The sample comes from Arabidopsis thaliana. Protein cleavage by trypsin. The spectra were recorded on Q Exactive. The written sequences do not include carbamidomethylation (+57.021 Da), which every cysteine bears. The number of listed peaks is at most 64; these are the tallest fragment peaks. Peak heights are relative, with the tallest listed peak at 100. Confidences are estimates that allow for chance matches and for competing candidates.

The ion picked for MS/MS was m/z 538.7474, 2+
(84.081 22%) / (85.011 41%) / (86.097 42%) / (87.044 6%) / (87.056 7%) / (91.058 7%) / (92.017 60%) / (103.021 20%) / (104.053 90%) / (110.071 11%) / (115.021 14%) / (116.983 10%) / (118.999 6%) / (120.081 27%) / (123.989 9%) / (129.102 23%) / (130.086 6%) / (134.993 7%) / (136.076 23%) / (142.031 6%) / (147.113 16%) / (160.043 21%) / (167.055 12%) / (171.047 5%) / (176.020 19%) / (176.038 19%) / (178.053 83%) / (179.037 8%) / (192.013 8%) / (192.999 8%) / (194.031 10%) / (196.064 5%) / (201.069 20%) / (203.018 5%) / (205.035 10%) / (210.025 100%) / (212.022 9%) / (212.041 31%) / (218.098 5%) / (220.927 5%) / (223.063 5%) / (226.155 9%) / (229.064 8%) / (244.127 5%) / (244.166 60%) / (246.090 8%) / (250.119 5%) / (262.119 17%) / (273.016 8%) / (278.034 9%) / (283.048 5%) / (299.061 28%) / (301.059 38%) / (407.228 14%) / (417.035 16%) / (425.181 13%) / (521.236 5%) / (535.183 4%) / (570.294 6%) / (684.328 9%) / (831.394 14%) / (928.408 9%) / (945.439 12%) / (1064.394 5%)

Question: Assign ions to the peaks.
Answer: {"y1+": 147.113, "y2+": 244.166, "y3+": 407.228, "y4+": 570.294, "y5+": 684.328, "y6+": 831.394, "y7+": 945.439, "b2+": 246.090, "y1-H2O+": 129.102, "y1-NH3+": 130.086, "y2-H2O+": 226.155, "y7-NH3+": 928.408, "b2-NH3+": 229.064, "a2+": 218.098, "int. FNY": 425.181, "immonium K-NH3": 84.081, "immonium N": 87.056, "immonium M": 104.053, "immonium F": 120.081, "immonium Y": 136.076}

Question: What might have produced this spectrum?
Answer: MNFNYYPK - 99%

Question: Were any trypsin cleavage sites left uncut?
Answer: Missed sites: 0.